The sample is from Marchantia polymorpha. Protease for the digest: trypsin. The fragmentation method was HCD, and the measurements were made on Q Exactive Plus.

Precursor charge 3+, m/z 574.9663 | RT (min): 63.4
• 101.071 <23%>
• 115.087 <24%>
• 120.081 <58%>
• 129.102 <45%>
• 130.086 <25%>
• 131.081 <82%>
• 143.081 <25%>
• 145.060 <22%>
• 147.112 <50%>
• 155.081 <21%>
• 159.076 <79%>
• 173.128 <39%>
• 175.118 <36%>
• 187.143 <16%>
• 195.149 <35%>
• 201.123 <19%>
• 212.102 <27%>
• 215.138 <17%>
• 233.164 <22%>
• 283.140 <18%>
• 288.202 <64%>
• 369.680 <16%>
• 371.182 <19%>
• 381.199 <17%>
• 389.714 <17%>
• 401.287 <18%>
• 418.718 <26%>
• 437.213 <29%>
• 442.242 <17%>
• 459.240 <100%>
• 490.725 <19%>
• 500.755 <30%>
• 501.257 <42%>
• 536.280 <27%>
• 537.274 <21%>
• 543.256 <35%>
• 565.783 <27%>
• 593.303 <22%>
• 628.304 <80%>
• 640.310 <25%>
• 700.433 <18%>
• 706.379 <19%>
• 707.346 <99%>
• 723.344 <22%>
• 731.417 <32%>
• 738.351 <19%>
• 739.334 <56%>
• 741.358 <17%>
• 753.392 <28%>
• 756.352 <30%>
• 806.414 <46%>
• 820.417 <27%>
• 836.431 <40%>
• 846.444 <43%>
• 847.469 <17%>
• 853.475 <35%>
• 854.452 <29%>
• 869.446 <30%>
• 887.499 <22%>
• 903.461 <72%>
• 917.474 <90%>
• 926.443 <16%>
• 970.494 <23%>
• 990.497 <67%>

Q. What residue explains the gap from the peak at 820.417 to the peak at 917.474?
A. The interval measures 97.057 and matches proline (P), residue mass 97.053.

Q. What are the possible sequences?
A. LDHAVGNVPNLM(+15.99)EAVK [99%]

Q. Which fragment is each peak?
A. 459.240 (y8 2+), 707.346 (b7), 917.474 (y8), 903.461 (b9), 147.112 (y1), 806.414 (b8), 129.102 (y1-H2O), 853.475 (y8-CH4SO), 437.213 (b4), 536.280 (b5), 820.417 (y7), 130.086 (y1-NH3), 593.303 (b6), 537.274 (y15 3+), 706.379 (y6), 201.123 (a2)